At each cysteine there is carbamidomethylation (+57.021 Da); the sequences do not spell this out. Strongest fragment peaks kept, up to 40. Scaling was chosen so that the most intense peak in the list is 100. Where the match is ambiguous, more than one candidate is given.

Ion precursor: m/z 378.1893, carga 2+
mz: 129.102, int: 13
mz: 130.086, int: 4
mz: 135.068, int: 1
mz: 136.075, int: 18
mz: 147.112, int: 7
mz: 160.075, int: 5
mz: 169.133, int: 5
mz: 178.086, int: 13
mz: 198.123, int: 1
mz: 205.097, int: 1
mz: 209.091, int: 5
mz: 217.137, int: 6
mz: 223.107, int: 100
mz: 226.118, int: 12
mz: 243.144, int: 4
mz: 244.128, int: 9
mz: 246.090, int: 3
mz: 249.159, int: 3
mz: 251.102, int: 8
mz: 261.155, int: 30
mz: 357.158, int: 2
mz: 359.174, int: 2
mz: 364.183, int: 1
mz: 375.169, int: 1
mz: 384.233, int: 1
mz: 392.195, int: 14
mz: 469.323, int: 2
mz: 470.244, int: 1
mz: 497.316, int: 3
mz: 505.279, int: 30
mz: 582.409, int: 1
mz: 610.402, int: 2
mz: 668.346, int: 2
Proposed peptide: SYLMNK
How sure: 99%
Elemental formula: C33H54N8O10S; Bond coverage: 5 of 5
Ions assigned: y_1-H2O = 129.102, y_1-NH3 = 130.086, imm(Y) = 136.075, y_1 = 147.112, a_2 = 223.107, y_2-H2O = 243.144, y_2-NH3 = 244.128, int MN = 246.090, b_2 = 251.102, y_2 = 261.155, int LMN = 359.174, b_3 = 364.183, y_3-NH3 = 375.169, y_3 = 392.195, y_4 = 505.279, y_5 = 668.346

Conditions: The biological source of the sample is Homo sapiens. For digestion, trypsin was used. MS/MS fragmentation: HCD.